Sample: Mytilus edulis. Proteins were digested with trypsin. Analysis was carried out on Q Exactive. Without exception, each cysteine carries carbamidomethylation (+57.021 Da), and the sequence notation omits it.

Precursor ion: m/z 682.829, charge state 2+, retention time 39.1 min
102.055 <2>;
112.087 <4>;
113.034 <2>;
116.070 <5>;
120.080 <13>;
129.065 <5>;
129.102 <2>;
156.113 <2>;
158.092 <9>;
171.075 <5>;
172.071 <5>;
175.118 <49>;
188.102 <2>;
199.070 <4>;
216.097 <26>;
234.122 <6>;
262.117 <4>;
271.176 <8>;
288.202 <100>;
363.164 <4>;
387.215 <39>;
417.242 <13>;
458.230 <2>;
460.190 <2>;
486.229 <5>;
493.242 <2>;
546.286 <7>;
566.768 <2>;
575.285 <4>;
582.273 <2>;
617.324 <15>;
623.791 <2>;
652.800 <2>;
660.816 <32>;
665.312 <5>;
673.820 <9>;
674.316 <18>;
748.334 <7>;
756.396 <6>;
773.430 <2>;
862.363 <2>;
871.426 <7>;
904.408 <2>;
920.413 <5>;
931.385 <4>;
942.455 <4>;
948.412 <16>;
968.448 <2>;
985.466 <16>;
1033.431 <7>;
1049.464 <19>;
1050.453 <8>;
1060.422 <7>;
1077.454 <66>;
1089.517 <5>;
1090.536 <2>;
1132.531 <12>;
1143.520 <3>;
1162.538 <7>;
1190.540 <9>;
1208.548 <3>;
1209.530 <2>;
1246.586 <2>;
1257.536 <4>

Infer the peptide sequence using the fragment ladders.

A neutral mass of 1363.643 Da follows from the precursor at m/z 682.829 with charge 2+.

Beginning at water plus a proton (19.018), read the y ions from the C-terminus:
y1 175.118: +156.100 = R
y2 288.202: +113.084 = L/I
y3 417.242: +129.040 = E
y4 546.286: +129.044 = E
y5 617.324: +71.038 = A
y6 773.430: +156.106 = R
The gap from the last y ion to the whole peptide (MH+) is 591.22, which corresponds to a gap of unknown composition

b series from the N-terminal end, starting value H+ (1.007):
b2 216.097: +215.090 = a gap, perhaps N + T, or Q + S
b3 363.164: +147.067 = F
b? 748.334: +385.170 = a gap of unknown composition
b? 948.412: +200.078 = a gap, perhaps A + E
b? 1077.454: +129.042 = E
b? 1190.540: +113.086 = L/I
Between the last b ion and the whole peptide (MH+ - H2O): 156.10 = R

Between the cleavages of b 363.164 and y 773.430, by the precursor mass: 229.06 = a gap, perhaps D + N

Putting the steps together: <gap 215.090>F<gap 229.06>RAEELR. This is not a full sequence. Any L could be I.

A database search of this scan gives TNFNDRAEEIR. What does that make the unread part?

215.090: TN, 215.091 by calculation
229.06: ND, 229.070 by calculation
Its calculated mass is 1363.648 Da, and the precursor gives 1363.643.

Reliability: very high
Fragment ions: 102.055 imm. E | 112.087 imm. R-NH3 | 120.080 imm. F | 158.092 y1-NH3 | 175.118 y1 | 188.102 a2 | 199.070 b2-NH3 | 216.097 b2 | 234.122 int. NF-CO | 262.117 int. NF | 271.176 y2-NH3 | 288.202 y2 | 363.164 b3 | 387.215 y6²⁺ | 417.242 y3 | 486.229 int. RAEE | 546.286 y4 | 566.768 y9-NH3²⁺ | 575.285 y9²⁺ | 617.324 y5 | 623.791 y10-NH3²⁺ | 673.820 prec-H2O²⁺ | 674.316 prec-NH3²⁺ | 748.334 b6 | 756.396 y6-NH3 | 773.430 y6 | 871.426 y7-NH3 | 920.413 a8 | 931.385 b8-NH3 | 948.412 b8 | 985.466 y8-NH3 | 1049.464 a9 | 1060.422 b9-NH3 | 1077.454 b9 | 1132.531 y9-NH3 | 1162.538 a10 | 1190.540 b10 | 1246.586 y10-NH3